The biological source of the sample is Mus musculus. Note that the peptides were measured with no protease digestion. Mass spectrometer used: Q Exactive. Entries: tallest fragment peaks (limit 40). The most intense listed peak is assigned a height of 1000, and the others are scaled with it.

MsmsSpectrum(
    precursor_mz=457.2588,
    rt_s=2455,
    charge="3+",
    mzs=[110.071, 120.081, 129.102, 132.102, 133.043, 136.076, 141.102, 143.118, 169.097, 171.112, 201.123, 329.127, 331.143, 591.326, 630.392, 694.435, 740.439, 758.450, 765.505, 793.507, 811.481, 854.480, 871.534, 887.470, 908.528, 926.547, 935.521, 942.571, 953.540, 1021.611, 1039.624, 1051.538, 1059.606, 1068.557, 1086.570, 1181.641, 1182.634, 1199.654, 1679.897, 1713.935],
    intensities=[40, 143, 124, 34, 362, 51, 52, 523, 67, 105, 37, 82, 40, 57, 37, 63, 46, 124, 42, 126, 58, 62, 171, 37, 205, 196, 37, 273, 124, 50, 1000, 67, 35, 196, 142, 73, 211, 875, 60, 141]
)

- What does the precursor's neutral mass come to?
  The calculation (m/z − 1.00728) × 3 returns 1368.755 Da.

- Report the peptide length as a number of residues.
  The peptide has 12 residues.

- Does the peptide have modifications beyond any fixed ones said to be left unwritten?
  Yes, report carbamidomethylation on C3.

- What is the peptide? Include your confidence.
  GLC(+57.02)PALQRKVDL
Confidence: 99%

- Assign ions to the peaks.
  y1+ (132.102), imm(C(cam)) (133.043), int. PA-CO (141.102), a2+ (143.118), int. PA (169.097), b2+ (171.112), int. C(+57.02)PA (329.127), b3+ (331.143), y10-H2O++ (591.326), y5+ (630.392), int. PALQRK (694.435), y6-H2O+ (740.439), y6+ (758.450), y7+ (871.534), y8+ (942.571), y9-H2O+ (1021.611), y9+ (1039.624), y10-H2O+ (1181.641), y10-NH3+ (1182.634), y10+ (1199.654)

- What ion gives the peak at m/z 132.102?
  The peak at m/z 132.102 comes from y1+, that is, the last residue (L), charge 1+.